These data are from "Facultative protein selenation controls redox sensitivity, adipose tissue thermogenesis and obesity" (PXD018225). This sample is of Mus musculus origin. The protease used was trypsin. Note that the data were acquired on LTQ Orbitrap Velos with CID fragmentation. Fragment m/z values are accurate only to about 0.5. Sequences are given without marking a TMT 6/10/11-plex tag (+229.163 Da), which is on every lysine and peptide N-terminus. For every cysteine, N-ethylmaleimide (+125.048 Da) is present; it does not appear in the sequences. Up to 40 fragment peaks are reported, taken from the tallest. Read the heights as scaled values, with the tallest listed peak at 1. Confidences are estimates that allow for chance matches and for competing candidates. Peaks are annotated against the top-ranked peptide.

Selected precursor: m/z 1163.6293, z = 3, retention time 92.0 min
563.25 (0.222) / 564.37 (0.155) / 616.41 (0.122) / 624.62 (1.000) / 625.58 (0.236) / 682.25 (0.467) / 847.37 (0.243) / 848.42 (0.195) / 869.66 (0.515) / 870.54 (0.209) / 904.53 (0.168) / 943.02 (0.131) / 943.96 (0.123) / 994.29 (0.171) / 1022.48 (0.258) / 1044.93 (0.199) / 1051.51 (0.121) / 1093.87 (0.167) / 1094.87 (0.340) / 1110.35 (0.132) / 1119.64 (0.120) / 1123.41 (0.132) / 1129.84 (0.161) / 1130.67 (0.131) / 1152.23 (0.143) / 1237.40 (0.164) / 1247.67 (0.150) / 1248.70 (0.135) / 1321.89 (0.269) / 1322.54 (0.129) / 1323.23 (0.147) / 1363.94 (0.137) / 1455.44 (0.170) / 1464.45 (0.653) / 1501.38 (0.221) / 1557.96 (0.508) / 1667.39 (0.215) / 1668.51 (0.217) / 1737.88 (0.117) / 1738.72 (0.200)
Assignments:
1247.67	y7
624.62	y7++
1737.88	y11
869.66	y11++
943.02	y12++
1022.48	y14++
1093.87	y16++
1129.84	y17++
1321.89	y21++
563.25	b3
847.37	b6
904.53	b7
616.41	b10++
1248.70	y7 isotope
Candidates:
  FADNGIGLTLASGGTFPYDDGSKQEIK	probable
PTMs: only the fixed ones
Elemental formula: C148[13C]12H249N34[15N]3O49
Calculated mass: 3487.8443 Da
Precursor mass error: +6.2 ppm
Cleavages seen: 9 of 26
From protein: Cell migration-inducing and hyaluronan-binding protein (Cemip, Q8BI06)
Location: 808-834
Taxon: Mus musculus
Neutral mass: 3487.866 Da
Residues the ladder does not order: F1-D3, N4-I6, L8-L10, S12-G13, G14-T15, P17-D20, G21-K27